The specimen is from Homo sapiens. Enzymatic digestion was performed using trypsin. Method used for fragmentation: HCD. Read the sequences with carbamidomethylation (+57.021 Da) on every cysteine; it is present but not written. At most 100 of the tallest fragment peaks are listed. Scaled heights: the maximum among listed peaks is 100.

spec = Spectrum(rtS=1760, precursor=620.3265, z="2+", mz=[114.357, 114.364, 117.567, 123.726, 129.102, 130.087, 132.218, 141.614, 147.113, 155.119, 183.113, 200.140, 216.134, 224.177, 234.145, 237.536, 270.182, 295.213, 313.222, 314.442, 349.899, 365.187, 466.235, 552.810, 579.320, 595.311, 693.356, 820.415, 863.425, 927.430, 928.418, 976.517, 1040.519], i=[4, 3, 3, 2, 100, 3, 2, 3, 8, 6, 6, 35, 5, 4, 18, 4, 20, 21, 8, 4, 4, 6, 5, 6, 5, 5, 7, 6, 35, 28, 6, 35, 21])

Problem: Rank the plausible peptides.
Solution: AKLSM(+15.99)INTMSK
Conf.: 0.99

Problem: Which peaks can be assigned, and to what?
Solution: 129.10 y1-H2O | 130.09 y1-NH3 | 147.11 y1 | 183.11 b2-NH3 | 200.14 b2 | 216.13 y2-H2O | 234.15 y2 | 295.21 b3-H2O | 313.22 b3 | 365.19 y3 | 466.24 y4 | 693.36 y6 | 863.43 y8-CH4SO | 927.43 y8 | 976.52 y9-CH4SO | 1040.52 y9